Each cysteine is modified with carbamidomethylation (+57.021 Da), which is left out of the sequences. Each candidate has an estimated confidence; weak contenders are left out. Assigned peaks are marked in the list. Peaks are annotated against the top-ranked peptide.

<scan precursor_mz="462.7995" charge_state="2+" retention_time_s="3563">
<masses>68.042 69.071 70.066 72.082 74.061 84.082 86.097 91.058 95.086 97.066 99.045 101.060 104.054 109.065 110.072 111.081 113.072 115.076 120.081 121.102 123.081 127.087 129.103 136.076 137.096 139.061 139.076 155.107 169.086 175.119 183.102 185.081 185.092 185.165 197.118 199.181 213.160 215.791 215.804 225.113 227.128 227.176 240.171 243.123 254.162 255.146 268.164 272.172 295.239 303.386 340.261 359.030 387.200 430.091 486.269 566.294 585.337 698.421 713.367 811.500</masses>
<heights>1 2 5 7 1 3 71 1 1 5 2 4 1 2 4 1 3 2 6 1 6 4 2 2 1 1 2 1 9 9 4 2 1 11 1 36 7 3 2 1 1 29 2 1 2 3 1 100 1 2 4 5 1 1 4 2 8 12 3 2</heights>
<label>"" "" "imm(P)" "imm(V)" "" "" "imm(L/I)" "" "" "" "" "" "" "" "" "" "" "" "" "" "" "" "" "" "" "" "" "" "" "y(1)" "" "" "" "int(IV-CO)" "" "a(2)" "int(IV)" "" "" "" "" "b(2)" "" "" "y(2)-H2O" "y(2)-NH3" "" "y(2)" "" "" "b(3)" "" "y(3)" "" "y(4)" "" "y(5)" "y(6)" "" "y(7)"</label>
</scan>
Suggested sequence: ILIVVDPR
ID confidence: 0.99
PTMs: none | Chemical formula: C43H77N11O11 | Calculated monoisotopic mass: 923.5804 Da | Precursor mass error: +4.4 ppm | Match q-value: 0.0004

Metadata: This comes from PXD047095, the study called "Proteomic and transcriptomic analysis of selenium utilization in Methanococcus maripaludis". Biological source: Methanococcus maripaludis. Sample details: strain: JJ (DSM 2067); genome: CP026606; material: cells; medium: McSe medium. Peptides were generated by digestion with trypsin. Acquired on Q Exactive with HCD.